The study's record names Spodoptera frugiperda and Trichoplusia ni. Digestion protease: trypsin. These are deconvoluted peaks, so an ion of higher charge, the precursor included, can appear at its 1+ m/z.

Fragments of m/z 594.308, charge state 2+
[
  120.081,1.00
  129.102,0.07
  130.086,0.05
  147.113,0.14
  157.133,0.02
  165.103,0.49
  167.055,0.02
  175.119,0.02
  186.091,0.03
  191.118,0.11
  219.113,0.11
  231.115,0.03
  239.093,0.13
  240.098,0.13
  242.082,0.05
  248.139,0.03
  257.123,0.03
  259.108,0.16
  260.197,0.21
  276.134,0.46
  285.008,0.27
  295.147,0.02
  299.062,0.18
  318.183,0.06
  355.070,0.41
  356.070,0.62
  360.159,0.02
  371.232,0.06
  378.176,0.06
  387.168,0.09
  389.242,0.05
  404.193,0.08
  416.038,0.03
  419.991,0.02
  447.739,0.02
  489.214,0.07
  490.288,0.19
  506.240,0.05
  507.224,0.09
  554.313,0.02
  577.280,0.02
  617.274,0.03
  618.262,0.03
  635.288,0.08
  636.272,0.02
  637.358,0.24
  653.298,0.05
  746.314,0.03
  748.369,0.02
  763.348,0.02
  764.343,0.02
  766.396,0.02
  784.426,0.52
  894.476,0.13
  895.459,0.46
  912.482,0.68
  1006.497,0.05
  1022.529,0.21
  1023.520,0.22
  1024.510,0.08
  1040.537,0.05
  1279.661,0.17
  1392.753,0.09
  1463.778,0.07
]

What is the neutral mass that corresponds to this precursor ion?
The neutral mass is 1186.601 Da, from (m/z − 1.00728) × 2.

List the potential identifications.
FQQFFTELK (near certain, 99%)

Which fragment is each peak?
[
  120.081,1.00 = imm(F)
  129.102,0.07 = y(1)-H2O
  130.086,0.05 = y(1)-NH3
  147.113,0.14 = y(1)
  157.133,0.02 = ?
  165.103,0.49 = ?
  167.055,0.02 = ?
  175.119,0.02 = ?
  186.091,0.03 = ?
  191.118,0.11 = ?
  219.113,0.11 = ?
  231.115,0.03 = ?
  239.093,0.13 = ?
  240.098,0.13 = ?
  242.082,0.05 = ?
  248.139,0.03 = a(2)
  257.123,0.03 = QQ internal
  259.108,0.16 = b(2)-NH3
  260.197,0.21 = y(2)
  276.134,0.46 = b(2)
  285.008,0.27 = ?
  295.147,0.02 = FF internal
  299.062,0.18 = ?
  318.183,0.06 = ?
  355.070,0.41 = ?
  356.070,0.62 = ?
  360.159,0.02 = ?
  371.232,0.06 = y(3)-H2O
  378.176,0.06 = ?
  387.168,0.09 = b(3)-NH3
  389.242,0.05 = y(3)
  404.193,0.08 = b(3)
  416.038,0.03 = ?
  419.991,0.02 = ?
  447.739,0.02 = y(7)-H2O++
  489.214,0.07 = ?
  490.288,0.19 = y(4)
  506.240,0.05 = ?
  507.224,0.09 = ?
  554.313,0.02 = ?
  577.280,0.02 = ?
  617.274,0.03 = ?
  618.262,0.03 = ?
  635.288,0.08 = ?
  636.272,0.02 = ?
  637.358,0.24 = y(5)
  653.298,0.05 = ?
  746.314,0.03 = ?
  748.369,0.02 = ?
  763.348,0.02 = ?
  764.343,0.02 = ?
  766.396,0.02 = ?
  784.426,0.52 = y(6)
  894.476,0.13 = y(7)-H2O
  895.459,0.46 = y(7)-NH3
  912.482,0.68 = y(7)
  1006.497,0.05 = ?
  1022.529,0.21 = y(8)-H2O
  1023.520,0.22 = y(8)-NH3
  1024.510,0.08 = ?
  1040.537,0.05 = y(8)
  1279.661,0.17 = ?
  1392.753,0.09 = ?
  1463.778,0.07 = ?
]

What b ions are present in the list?
b2 and b3.